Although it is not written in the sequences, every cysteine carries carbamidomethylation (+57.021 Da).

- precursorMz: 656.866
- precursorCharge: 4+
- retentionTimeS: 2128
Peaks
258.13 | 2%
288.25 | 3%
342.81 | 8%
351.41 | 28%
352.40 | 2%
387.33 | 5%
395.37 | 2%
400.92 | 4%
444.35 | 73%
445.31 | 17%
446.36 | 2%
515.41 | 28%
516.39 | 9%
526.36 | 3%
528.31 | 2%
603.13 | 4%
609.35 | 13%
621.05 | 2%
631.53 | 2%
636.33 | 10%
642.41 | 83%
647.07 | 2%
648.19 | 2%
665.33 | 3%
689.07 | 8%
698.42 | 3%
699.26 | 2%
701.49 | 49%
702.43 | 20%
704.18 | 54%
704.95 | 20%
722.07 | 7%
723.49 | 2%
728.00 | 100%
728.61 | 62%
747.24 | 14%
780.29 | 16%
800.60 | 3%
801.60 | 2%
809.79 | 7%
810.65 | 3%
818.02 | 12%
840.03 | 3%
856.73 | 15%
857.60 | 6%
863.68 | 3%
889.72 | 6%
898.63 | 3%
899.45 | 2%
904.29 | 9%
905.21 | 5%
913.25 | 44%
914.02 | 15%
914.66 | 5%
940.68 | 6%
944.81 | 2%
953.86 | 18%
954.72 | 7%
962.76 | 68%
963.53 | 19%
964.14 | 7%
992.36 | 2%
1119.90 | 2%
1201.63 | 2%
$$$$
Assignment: VVNSQTDVTGTVKPLGDLVWAGVLR - high, 99%
Modifications: none; Elemental formula: C117H194N32O36; Matched intensity: 42%; Cleavages seen: 10 of 24; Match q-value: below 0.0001; Residues the ladder does not order: V1-Q5, T6-V12, P14-D17, L24-R25
Fragment matches: y2+ 288.25 | y6++ 351.41 | y3+ 387.33 | y7++ 400.92 | y4+ 444.35 | y4+ M+1 445.31 | y5+ 515.41 | y5+ M+1 516.39 | b5+ 528.31 | b13++ 665.33 | y6+ 701.49 | y6+ M+1 702.43 | y7+ 800.60 | b17++ 856.73 | b18-H2O++ 904.29 | b18++ 913.25 | b19-H2O++ 953.86 | b19++ 962.76 | b12+ 1201.63

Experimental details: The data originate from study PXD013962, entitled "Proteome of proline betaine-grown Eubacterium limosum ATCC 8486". Origin (species): Eubacterium limosum. Experimental condition: strain: ATCC 8486; material: cells; medium: defined medium with 50 mM proline betaine; treatment: growth substrate proline betaine. Protease: trypsin. The mass spectrometer was Orbitrap Fusion. The fragment scans are low resolution (about ±0.5 m/z).